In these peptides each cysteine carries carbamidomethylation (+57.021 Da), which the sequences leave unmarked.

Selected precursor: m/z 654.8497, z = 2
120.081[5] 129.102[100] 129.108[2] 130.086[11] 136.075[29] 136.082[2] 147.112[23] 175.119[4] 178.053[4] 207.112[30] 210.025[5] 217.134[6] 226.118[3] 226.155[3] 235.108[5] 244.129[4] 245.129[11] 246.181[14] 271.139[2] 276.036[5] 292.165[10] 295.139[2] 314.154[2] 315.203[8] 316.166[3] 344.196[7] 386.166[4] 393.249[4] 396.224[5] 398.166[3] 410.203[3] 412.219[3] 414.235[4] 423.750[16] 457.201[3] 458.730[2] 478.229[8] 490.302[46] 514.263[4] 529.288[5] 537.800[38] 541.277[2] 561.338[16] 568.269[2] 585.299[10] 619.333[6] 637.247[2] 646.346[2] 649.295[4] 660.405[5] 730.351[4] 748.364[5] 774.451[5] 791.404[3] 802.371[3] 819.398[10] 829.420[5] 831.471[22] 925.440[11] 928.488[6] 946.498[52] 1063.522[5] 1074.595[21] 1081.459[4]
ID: AYKDGNVAPFVK
P(correct): 99%
Modifications: none | Chemical formula: C61H93N15O17 | Monoisotopic mass: 1307.6874 Da | Share of listed intensity explained: 82% | Measured neutral mass: 1307.685 Da | Stretches of unproven order: none
Peak annotations: 129.102 y(1)-H2O | 946.498 y(9) | 490.302 y(4) | 537.800 y(10)^2 | 207.112 a(2) | 136.075 imm(Y) | 147.112 y(1) | 831.471 y(8) | 1074.595 y(10) | 561.338 y(5) | 246.181 y(2) | 130.086 y(1)-NH3 | 245.129 int PF | 819.398 b(8) | 292.165 int YK | 478.229 b(4) | 344.196 int PFV | 619.333 y(11)^2 | 217.134 int PF-CO | 928.488 y(9)-H2O | 120.081 imm(F) | 235.108 b(2) | 660.405 y(6) | 748.364 b(7) | 1063.522 b(10) | 529.288 y(10)-NH3^2 | 774.451 y(7) | 244.129 int KD | 393.249 y(3) | 649.295 b(6) | 730.351 b(7)-H2O | 386.166 int DGNV | 802.371 b(8)-NH3 | 410.203 b(8)^2 | 316.166 int APF | 791.404 a(8) | 458.730 b(9)^2 | 271.139 int GNV

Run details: Experimental condition: organism: Glycine max; material: soybean protein isolate; extract: alkaline extraction, acid precipitation, soluble at pH 7.2, ultrafiltration 3 kDa. Proteins were digested with trypsin. The fragmentation method was HCD, and the measurements were made on Orbitrap Exploris 480.